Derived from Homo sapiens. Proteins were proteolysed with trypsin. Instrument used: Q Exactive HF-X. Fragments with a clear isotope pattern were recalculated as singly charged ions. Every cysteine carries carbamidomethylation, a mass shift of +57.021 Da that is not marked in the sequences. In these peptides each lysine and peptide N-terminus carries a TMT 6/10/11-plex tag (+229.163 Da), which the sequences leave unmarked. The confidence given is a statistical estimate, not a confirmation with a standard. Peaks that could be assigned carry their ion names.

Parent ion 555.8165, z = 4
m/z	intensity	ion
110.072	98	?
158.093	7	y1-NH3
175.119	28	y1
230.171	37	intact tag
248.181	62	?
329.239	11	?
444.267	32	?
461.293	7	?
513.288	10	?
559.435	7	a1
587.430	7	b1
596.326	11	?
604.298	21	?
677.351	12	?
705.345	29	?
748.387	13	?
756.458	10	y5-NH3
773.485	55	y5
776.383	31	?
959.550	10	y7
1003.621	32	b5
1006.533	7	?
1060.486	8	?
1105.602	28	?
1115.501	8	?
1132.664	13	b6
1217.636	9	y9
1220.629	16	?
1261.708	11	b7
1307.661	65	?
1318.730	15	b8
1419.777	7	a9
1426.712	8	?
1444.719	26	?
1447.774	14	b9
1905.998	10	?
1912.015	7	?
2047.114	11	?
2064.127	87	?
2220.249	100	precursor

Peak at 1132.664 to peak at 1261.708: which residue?
The step is 129.044; glutamate (E) has residue mass 129.043 and matches it.

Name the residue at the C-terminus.
Arginine [R].

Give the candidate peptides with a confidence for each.
KLTSDEEGEPSGKR
Certainty: 99%

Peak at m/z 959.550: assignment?
m/z 959.550: y7, the last 7 residues (GEPSGKR), charge 1+.